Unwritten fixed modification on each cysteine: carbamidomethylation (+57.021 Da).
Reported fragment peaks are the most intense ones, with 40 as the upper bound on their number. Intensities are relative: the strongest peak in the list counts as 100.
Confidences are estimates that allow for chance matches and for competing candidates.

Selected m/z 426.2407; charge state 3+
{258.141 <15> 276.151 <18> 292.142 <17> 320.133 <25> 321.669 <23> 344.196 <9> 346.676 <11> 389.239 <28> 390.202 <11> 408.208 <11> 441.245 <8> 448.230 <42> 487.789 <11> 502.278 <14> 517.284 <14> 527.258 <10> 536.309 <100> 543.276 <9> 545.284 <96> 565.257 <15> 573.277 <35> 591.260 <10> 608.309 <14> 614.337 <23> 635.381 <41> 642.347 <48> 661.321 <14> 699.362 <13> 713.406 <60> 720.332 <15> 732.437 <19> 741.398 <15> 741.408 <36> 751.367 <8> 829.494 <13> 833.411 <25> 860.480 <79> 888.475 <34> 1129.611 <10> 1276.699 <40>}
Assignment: [-18.0106]-EAHKPPVFIEK
Match confidence: 70%
Other possibilities: none close
Precursor neutral mass: 1275.700 Da
Peak identities:
{258.141 <15>[y2-H2O] 276.151 <18>[y2] 292.142 <17>[a3] 320.133 <25>[b3] 321.669 <23>[b6 2+] 344.196 <9>[PVF internal] 346.676 <11>[unassigned] 389.239 <28>[y3] 390.202 <11>[FIE internal] 408.208 <11>[unassigned] 441.245 <8>[unassigned] 448.230 <42>[b4] 487.789 <11>[unassigned] 502.278 <14>[unassigned] 517.284 <14>[unassigned] 527.258 <10>[unassigned] 536.309 <100>[y4] 543.276 <9>[unassigned] 545.284 <96>[b5] 565.257 <15>[unassigned] 573.277 <35>[unassigned] 591.260 <10>[unassigned] 608.309 <14>[unassigned] 614.337 <23>[unassigned] 635.381 <41>[y5] 642.347 <48>[b6] 661.321 <14>[unassigned] 699.362 <13>[unassigned] 713.406 <60>[a7] 720.332 <15>[unassigned] 732.437 <19>[y6] 741.398 <15>[unassigned] 741.408 <36>[b7] 751.367 <8>[unassigned] 829.494 <13>[y7] 833.411 <25>[unassigned] 860.480 <79>[a8] 888.475 <34>[b8] 1129.611 <10>[unassigned] 1276.699 <40>[prec]}

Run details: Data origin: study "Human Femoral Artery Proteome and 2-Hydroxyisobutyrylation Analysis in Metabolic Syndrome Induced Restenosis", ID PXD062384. Sample: Homo sapiens. The study examines how metabolic syndrome relates to restenosis after stenting in peripheral arterial disease, profiling the proteome and lysine 2-hydroxyisobutyrylation (Khib) in human femoral artery tissue. Whole-proteome and Khib-modified peptide analyses were performed on restenotic vessels from patients with and without metabolic syndrome. Protein digestion was performed with trypsin. Acquisition instrument: timsTOF Pro. Peaks come from MaxQuant's processed lists, in which most multiply charged fragments are given as 1+.